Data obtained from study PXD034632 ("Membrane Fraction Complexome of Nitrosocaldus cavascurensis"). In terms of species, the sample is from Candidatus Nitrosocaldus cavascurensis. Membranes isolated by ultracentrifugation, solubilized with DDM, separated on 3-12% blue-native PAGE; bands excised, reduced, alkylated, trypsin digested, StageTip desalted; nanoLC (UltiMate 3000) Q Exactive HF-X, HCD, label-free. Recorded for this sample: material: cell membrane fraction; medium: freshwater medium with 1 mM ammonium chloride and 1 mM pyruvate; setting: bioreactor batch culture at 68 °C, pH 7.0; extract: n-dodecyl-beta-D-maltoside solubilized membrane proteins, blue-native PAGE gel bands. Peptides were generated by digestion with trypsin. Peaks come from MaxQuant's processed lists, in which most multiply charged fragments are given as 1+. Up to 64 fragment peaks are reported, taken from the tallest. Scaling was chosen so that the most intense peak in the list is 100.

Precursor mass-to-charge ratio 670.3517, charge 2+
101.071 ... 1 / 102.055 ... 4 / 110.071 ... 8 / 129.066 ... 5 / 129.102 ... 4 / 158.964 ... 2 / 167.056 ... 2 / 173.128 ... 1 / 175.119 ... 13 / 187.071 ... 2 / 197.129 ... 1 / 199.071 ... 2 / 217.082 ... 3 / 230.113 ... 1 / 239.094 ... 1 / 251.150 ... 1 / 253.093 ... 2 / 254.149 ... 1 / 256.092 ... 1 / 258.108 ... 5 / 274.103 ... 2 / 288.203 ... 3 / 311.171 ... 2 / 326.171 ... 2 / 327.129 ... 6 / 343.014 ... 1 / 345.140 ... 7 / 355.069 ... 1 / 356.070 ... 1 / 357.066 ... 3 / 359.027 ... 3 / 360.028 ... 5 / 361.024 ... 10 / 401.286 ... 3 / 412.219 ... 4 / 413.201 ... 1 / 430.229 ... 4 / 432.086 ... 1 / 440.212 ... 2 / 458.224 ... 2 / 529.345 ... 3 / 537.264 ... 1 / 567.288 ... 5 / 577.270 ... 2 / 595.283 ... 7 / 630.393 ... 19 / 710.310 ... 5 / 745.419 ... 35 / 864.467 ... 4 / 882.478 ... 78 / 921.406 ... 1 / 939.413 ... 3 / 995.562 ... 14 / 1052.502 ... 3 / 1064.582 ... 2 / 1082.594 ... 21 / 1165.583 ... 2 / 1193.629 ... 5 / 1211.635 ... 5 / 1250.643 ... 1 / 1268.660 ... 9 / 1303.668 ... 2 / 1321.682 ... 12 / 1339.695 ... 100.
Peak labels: y1 +R (175.12) | y2 +I (288.20) | y3 +L (401.29) | y4 +Q (529.35) | y5 +T (630.39) | y6 +D (745.42) | y7 +H (882.48) | y8 +L (995.56) | y9 +S (1082.59) | y10 +E (1211.64) | y11 +G (1268.66) | b2 +AG (129.07) | b3 +E (258.11) | b4 +S (345.14) | b5 +L (458.22) | b6 +H (595.28) | b7 +D (710.31) | b9 +TQ (939.41) | b10 +L (1052.50) | b11 +I (1165.58) | y7-18 (864.47) | y9-18 (1064.58) | y10-18 (1193.63) | y11-18 (1250.64) | b4-18 (327.13) | b5-18 (440.21) | b6-18 (577.27) | b9-18 (921.41) | a2 (101.07) | a3 (230.11) | a5 (430.23) | a6 (567.29) | precursor (1339.70) | int(GE) (187.07) | int(ES-18) (199.07) | int(ES) (217.08) | int(LH) (251.15) | int(HD) (253.09) | int(GES-18) (256.09) | int(GES) (274.10) | imm E (102.06) | imm H (110.07)
Best candidate: AGESLHDTQLIR 0.99
Chemical formula: C56H94N18O20
Mass error: -0.2 ppm
Intensity explained: 87%
Bond coverage: 11 of 11
Species: Candidatus Nitrosocaldus
Precursor neutral mass: 1338.689 Da
Order taken from the database: none